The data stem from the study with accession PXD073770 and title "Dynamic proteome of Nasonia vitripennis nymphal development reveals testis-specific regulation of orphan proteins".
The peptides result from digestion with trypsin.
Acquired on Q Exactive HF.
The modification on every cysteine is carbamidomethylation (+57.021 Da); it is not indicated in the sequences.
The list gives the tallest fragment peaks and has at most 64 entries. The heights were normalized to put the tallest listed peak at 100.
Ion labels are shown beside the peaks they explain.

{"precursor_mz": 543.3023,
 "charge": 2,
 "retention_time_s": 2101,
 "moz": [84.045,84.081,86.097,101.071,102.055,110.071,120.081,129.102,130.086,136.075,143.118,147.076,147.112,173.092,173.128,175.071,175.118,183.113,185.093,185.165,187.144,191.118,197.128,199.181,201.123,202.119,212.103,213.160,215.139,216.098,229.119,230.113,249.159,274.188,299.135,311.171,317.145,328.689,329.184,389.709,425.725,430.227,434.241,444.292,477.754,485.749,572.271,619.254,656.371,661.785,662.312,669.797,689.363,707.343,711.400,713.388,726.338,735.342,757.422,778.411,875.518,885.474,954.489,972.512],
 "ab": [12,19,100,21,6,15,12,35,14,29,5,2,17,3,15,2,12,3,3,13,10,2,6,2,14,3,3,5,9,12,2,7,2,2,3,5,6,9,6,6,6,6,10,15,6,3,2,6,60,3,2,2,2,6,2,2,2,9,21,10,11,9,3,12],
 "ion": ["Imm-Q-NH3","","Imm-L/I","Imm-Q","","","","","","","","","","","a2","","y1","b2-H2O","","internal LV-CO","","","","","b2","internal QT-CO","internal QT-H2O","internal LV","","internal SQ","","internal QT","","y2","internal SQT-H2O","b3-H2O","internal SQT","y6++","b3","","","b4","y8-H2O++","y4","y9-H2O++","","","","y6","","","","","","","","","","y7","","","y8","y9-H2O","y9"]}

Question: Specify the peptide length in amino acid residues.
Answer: The peptide has 10 residues.

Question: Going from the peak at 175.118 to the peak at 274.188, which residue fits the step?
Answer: Gap: 99.070 | Match: valine (V) | Residue mass: 99.068

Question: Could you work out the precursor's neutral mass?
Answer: Neutral mass: 1084.590 Da; formula: (m/z − 1.00728) × 2.

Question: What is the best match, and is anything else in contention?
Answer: ISQTPDGLVR (prob. 99%)

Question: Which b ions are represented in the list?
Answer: b2, b3 and b4.

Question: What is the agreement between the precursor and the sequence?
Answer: m/z (calc) = 543.3011; error = +2.2 ppm.